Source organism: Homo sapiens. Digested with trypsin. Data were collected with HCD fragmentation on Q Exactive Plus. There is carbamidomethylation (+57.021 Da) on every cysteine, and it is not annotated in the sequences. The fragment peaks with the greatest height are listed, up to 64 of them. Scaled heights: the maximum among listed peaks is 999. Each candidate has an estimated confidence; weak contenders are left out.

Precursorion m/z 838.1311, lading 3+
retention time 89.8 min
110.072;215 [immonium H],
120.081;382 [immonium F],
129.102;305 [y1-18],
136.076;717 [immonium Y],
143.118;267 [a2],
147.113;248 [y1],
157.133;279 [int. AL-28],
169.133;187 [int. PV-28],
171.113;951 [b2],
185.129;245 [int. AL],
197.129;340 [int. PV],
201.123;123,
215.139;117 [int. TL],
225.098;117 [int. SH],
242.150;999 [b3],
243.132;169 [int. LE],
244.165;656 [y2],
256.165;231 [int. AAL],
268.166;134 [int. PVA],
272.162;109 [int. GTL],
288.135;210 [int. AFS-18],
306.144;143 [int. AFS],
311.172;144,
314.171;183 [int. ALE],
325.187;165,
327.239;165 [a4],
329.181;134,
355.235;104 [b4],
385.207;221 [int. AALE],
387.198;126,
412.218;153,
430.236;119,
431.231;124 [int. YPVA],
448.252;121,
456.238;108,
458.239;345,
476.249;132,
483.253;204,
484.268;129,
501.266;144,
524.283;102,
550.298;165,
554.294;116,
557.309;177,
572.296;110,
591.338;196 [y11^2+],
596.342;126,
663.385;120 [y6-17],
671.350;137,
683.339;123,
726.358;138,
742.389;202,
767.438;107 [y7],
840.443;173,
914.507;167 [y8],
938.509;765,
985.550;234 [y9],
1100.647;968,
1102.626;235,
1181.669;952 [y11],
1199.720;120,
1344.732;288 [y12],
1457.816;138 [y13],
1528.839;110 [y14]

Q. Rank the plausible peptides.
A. VAALEASGTLAALYPVAFSSHLVPK
Est. probability: 99%

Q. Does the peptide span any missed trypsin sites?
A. The peptide contains none.

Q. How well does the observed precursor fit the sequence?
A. Theoretical m/z = 838.1318, thus error = -0.9 ppm.